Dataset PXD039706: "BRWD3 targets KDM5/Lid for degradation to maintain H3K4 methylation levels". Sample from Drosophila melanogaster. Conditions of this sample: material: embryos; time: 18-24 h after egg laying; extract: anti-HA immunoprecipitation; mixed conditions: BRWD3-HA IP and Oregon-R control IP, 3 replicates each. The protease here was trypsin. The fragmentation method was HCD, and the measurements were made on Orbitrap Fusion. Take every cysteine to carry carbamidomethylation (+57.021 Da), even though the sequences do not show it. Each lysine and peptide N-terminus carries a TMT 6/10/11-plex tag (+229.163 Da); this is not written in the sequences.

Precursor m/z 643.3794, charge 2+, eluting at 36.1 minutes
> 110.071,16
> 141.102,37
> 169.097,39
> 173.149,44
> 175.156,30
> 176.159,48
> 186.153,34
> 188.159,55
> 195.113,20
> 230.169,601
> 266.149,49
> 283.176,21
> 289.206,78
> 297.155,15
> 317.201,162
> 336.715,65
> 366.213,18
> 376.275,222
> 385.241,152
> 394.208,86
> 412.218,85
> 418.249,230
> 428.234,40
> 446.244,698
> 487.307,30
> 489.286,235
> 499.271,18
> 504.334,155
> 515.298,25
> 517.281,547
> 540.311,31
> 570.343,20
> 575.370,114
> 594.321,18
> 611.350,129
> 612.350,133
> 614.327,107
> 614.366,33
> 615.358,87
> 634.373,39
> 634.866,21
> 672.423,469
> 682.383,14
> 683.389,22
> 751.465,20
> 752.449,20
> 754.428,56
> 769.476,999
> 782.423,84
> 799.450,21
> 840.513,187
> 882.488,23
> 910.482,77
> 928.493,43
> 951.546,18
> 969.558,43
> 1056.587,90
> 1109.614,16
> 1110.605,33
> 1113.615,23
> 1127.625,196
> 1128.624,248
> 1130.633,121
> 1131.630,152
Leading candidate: SEAPPAQK [0.99]
PTMs: only the fixed ones | Mass error: -0.1 ppm | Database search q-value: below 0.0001 | Source protein: Failed axon connections (fax, Q95RI5) | Location: 86-93 | Observed mass: 1284.744 Da | Order not shown by the fragments: none
Annotation:
y5: 769.48
b2: 446.24
whole tag: 230.17
b3: 517.28
y4: 672.42
a3: 489.29
a2: 418.25
y1: 376.28
y6: 840.51
b1: 317.20
y2: 504.33
y5(2+): 385.24
y3: 575.37
internal PPAQ: 394.21
b6: 782.42
a1: 289.21
b7: 910.48
y4(2+): 336.72
a6: 754.43
internal APP: 266.15
y7: 969.56
b2-18: 428.23
precursor-18(2+): 634.37
internal AP: 169.10
internal AP-28: 141.10
y2-17: 487.31
a7: 882.49
precursor-17(2+): 634.87
y5-17: 752.45
internal PP: 195.11
y7-18: 951.55
b3-18: 499.27
internal PAQ: 297.16